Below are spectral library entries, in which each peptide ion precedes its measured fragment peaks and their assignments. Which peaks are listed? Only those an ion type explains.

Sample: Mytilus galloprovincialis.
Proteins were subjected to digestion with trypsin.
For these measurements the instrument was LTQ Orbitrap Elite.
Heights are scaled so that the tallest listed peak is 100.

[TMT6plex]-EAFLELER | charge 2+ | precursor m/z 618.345
102.05 = 14 [imm. E]
112.09 = 5 [imm. R-NH3]
120.08 = 23 [imm. F]
158.09 = 17 [y1-NH3]
175.12 = 80 [y1]
230.17 = 100 [cleaved tag]
287.13 = 13 [y2-NH3]
304.16 = 7 [y2]
331.22 = 18 [a1]
332.20 = 6 [int(AFL)]
359.21 = 31 [b1]
390.20 = 7 [int(FLE)]
400.22 = 6 [y3-NH3]
402.25 = 11 [a2]
417.25 = 24 [y3]
430.25 = 44 [b2]
461.24 = 5 [int(AFLE)]
546.29 = 5 [y4]
549.32 = 18 [a3]
577.32 = 86 [b3]
659.37 = 6 [y5]
662.41 = 10 [a4]
690.40 = 50 [b4]
791.45 = 12 [a5]
806.44 = 10 [y6]
819.44 = 57 [b5]
877.48 = 30 [y7]
Est. probability: 99%

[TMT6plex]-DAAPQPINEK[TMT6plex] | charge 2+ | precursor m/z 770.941
230.17 = 100 [cleaved tag]
325.19 = 10 [int(PIN)]
345.20 = 79 [b1]
376.28 = 33 [y1]
388.24 = 54 [a2]
415.25 = 3 [y5 2+]
416.23 = 88 [b2]
454.23 = 4 [int(PINE)]
459.28 = 43 [a3]
487.27 = 98 [b3]
505.32 = 15 [y2]
584.32 = 12 [b4]
601.35 = 14 [y3-H2O]
602.33 = 3 [y3-NH3]
619.36 = 52 [y3]
684.39 = 28 [a5]
712.38 = 54 [b5]
714.43 = 4 [y4-H2O]
732.44 = 13 [y4]
812.48 = 3 [y5-NH3]
829.50 = 89 [y5]
940.53 = 6 [y6-NH3]
957.55 = 6 [y6]
1054.61 = 24 [y7]
1540.87 = 7 [parent]
Est. probability: 99%

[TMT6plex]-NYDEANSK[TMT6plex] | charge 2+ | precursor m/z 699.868
136.08 = 5 [imm. Y]
230.17 = 100 [cleaved tag]
316.22 = 12 [a1]
344.21 = 34 [b1]
376.28 = 13 [y1]
408.14 = 3 [int(YDE)]
445.30 = 11 [y2-H2O]
463.31 = 14 [y2]
479.28 = 11 [a2]
507.28 = 10 [b2]
577.35 = 13 [y3]
605.28 = 4 [b3-NH3]
622.30 = 48 [b3]
648.39 = 15 [y4]
723.35 = 13 [a4]
751.35 = 24 [b4]
759.42 = 4 [y5-H2O]
777.43 = 13 [y5]
794.38 = 7 [a5]
822.38 = 15 [b5]
875.43 = 3 [y6-NH3]
892.45 = 12 [y6]
908.43 = 4 [a6]
936.42 = 10 [b6]
1023.45 = 4 [b7]
1055.51 = 5 [y7]
1398.73 = 15 [parent]
Est. probability: 99%

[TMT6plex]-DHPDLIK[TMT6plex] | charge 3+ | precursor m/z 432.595
110.07 = 16 [imm. H]
185.09 = 14 [int(PD-CO)]
213.09 = 43 [int(PD)]
230.17 = 32 [cleaved tag]
241.63 = 5 [b2 2+]
326.17 = 7 [int(PDL)]
338.67 = 2 [b4-H2O 2+]
345.20 = 100 [b1]
376.28 = 68 [y1]
454.26 = 74 [a2]
464.24 = 4 [b2-H2O]
482.26 = 71 [b2]
489.36 = 39 [y2]
602.44 = 23 [y3]
694.34 = 49 [b4]
717.47 = 22 [y4]
807.42 = 1 [b5]
814.53 = 3 [y5]
Est. probability: 99%

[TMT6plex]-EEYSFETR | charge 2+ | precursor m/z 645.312
102.05 = 17 [imm. E]
112.09 = 11 [imm. R-NH3]
120.08 = 63 [imm. F]
136.08 = 27 [imm. Y]
158.09 = 38 [y1-NH3]
175.12 = 100 [y1]
230.17 = 59 [cleaved tag]
259.14 = 32 [y2-NH3]
276.17 = 95 [y2]
331.22 = 25 [a1]
359.21 = 36 [b1]
460.26 = 22 [a2]
488.25 = 66 [b2]
552.27 = 9 [y4]
623.32 = 22 [a3]
639.31 = 15 [y5]
651.32 = 52 [b3]
710.35 = 25 [a4]
720.34 = 25 [b4-H2O]
738.35 = 89 [b4]
802.37 = 32 [y6]
857.42 = 23 [a5]
867.40 = 9 [b5-H2O]
885.42 = 30 [b5]
913.39 = 7 [y7-H2O]
931.41 = 32 [y7]
1014.46 = 17 [b6]
Est. probability: 99%